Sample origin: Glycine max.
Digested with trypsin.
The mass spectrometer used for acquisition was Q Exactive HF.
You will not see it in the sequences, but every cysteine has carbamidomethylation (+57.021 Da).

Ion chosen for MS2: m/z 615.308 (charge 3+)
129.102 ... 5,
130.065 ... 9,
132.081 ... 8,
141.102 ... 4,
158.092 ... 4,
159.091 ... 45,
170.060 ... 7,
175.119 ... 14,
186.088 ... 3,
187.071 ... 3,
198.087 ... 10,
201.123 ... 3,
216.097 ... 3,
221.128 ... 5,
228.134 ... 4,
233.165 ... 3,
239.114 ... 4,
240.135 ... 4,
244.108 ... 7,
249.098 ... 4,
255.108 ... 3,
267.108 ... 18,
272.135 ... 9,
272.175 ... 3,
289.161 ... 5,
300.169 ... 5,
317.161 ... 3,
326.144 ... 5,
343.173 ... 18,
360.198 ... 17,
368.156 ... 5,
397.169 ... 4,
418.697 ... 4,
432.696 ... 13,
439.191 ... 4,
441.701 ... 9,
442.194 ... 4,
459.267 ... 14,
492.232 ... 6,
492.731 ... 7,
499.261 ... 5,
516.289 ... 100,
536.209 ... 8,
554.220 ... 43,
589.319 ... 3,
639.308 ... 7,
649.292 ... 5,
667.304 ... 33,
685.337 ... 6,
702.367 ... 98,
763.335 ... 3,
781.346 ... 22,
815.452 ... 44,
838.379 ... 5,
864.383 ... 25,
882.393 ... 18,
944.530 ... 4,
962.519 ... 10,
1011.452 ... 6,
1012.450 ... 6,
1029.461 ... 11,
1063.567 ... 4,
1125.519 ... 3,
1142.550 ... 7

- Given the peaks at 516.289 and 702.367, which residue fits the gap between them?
  The observed gap, 186.078, agrees with the residue mass of tryptophan (W), 186.079.

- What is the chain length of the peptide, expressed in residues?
  16 residues in total.

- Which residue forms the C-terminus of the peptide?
  The residue is arginine (R).

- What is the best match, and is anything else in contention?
  HETADINTFLWGVANR [very strong]

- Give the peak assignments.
  516.29 (y(5)), 702.37 (y(6)), 159.09 (W immonium), 815.45 (y(7)), 554.22 (b(5)), 667.30 (b(6)), 864.38 (b(8)-H2O), 781.35 (b(7)), 267.11 (b(2)), 882.39 (b(8)), 343.17 (y(3)-NH3), 360.20 (y(3)), 175.12 (y(1)), 459.27 (y(4)), 432.70 (b(8)-H2O++), 1029.46 (b(9)), 198.09 (internal NT-H2O), 962.52 (y(8)), 441.70 (b(8)++), 272.14 (y(2)-NH3), 536.21 (b(5)-H2O), 1142.55 (b(10)), 639.31 (a(6)), 244.11 (internal WG), 685.34 (y(6)-NH3), 1012.45 (b(9)-H2O iso1), 1011.45 (b(9)-H2O), 649.29 (b(6)-H2O), 368.16 (b(3)), 499.26 (y(5)-NH3), 289.16 (y(2)), 300.17 (internal LW), 439.19 (b(4)), 239.11 (a(2)), 1063.57 (y(9)), 228.13 (internal IN), 249.10 (b(2)-H2O), 158.09 (y(1)-NH3), 216.10 (internal NT), 187.07 (internal AD), 272.18 (internal LW-CO), 186.09 (internal AN), 1125.52 (b(10)-NH3), 763.34 (b(7)-H2O)

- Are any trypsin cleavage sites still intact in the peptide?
  No, none.